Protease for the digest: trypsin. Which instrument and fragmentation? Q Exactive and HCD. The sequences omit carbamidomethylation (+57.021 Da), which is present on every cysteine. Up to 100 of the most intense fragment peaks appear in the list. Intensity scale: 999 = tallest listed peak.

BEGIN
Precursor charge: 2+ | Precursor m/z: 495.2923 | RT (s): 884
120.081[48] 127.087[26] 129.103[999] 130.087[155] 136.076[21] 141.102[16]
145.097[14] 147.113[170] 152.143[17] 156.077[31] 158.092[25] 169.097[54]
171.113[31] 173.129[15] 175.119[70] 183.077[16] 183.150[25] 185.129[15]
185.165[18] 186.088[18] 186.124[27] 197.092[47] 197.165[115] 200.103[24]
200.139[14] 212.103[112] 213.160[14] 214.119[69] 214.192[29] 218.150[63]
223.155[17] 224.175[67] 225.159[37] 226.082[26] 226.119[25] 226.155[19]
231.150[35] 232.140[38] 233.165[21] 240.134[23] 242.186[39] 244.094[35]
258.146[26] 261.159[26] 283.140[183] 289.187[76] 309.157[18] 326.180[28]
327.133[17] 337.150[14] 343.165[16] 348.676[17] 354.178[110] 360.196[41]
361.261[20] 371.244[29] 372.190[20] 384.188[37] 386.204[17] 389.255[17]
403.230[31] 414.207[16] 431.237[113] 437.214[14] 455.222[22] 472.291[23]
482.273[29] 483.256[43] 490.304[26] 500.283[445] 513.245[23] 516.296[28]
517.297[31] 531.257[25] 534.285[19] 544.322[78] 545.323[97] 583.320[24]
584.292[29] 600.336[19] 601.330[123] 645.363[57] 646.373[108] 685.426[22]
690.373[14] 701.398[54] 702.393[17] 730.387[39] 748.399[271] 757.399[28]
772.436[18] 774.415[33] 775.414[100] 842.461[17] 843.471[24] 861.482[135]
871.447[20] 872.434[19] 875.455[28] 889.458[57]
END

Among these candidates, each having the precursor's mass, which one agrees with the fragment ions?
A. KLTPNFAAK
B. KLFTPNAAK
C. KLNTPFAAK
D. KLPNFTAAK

B

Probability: 99%
Fragment annotation: y1 = 147.113, y2 = 218.150, y3 = 289.187, y4 = 403.230, y5 = 500.283, y6 = 601.330, y7 = 748.399, y8 = 861.482, b2 = 242.186, b3 = 389.255, b4 = 490.304, b6 = 701.398, b7 = 772.436, b8 = 843.471, y1-18 = 129.103, y1-17 = 130.087, y2-18 = 200.139, y4-17 = 386.204, y5-17 = 483.256, y6-18 = 583.320, y7-18 = 730.387, b2-18 = 224.175, b2-17 = 225.159, b3-18 = 371.244, b4-18 = 472.291, a2 = 214.192, a3 = 361.261, internal-PNA = 283.140, internal-PNAA = 354.178, internal-TPNA = 384.188, F immonium = 120.081